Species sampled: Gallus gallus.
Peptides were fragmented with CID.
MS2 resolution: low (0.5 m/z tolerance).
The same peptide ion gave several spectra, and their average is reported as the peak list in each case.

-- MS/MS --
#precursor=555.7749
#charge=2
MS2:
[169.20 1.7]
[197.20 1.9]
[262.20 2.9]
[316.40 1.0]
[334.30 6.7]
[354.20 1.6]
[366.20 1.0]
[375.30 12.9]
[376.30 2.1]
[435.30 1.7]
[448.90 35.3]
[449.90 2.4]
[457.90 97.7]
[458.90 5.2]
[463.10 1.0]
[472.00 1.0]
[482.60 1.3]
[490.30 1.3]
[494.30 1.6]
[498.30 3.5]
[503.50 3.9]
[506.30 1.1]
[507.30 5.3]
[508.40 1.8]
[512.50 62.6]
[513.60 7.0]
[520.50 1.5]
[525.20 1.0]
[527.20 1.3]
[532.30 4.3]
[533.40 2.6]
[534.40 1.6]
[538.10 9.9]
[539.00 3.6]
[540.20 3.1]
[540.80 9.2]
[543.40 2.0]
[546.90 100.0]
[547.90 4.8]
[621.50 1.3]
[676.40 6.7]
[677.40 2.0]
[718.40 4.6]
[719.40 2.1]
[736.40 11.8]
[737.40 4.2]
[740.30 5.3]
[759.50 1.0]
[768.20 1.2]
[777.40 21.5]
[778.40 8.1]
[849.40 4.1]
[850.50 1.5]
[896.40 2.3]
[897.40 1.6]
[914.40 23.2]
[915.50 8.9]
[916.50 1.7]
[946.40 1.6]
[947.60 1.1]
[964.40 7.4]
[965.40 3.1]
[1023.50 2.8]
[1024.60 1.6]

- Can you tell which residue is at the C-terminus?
  K (lysine).

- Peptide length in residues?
  Peptide length = 10 residues.

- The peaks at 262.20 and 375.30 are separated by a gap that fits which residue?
  Gap: 113.10 | Match: leucine or isoleucine (L/I) | Residue mass: 113.08

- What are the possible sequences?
  PVHTDADIDK
P(correct): 99%
Other possibilities: none found

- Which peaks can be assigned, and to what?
  262.20 y2 +DK, 375.30 y3 +I, 676.40 y6 +DAD, 777.40 y7 +T, 914.40 y8 +H, 457.90 y8++, 507.30 y9++ +V, 334.30 b3 +PVH, 736.40 b7, 849.40 b8 +I, 964.40 b9 +D, 896.40 y8-H2O, 448.90 y8-H2O++, 498.30 y9-H2O++, 532.30 b5-H2O, 718.40 b7-H2O, 546.90 prec-H2O++, 376.30 y3 isotope, 677.40 y6 isotope, 719.40 b7-H2O isotope, 737.40 b7 isotope, 778.40 y7 isotope, 850.50 b8 isotope, 915.50 y8 isotope, 965.40 b9 isotope

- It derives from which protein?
  Vitellogenin-2 (VTG2, P02845), residues 1032 to 1041.